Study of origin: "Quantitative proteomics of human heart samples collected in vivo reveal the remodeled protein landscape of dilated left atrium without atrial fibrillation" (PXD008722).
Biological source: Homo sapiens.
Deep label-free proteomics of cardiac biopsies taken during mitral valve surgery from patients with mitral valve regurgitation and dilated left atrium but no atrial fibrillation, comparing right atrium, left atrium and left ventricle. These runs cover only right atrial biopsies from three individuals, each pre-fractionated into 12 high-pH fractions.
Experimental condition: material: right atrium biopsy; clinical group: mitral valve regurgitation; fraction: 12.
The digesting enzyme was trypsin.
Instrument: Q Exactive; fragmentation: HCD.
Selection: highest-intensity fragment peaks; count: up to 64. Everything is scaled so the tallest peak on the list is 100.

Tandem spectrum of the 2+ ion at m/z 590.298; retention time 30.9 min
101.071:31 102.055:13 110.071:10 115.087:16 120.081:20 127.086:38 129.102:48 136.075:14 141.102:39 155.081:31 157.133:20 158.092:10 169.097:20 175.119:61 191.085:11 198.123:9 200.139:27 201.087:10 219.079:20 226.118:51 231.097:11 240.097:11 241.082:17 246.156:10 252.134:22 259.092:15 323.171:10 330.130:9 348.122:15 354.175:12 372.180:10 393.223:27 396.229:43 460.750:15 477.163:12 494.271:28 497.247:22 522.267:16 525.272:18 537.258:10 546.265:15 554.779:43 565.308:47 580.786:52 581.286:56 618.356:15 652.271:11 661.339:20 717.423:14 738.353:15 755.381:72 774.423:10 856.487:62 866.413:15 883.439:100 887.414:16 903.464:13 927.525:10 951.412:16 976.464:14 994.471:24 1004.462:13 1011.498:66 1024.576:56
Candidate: APQQW(kyn)ATFAR 90%
Source protein: Large ribosomal subunit protein uL13m (MRPL13, Q9BYD1)
Position in protein: 7-16
Organism: Homo sapiens
Measured neutral mass: 1178.581 Da
Ions assigned:
175.119,y1+
246.156,y2+
393.223,y3+
494.271,y4+
565.308,y5+
755.381,y6+
883.439,y7+
1011.498,y8+
554.779,y9++
169.097,b2+
158.092,y1-NH3+
738.353,y6-NH3+
866.413,y7-NH3+
994.471,y8-NH3+
497.247,y8-H2O++
546.265,y9-NH3++
141.102,a2+
581.286,precursor-H2O++
198.123,int(PQ-CO)
226.118,int(PQ)
354.175,int(PQQ)
101.071,Imm-Q
120.081,Imm-F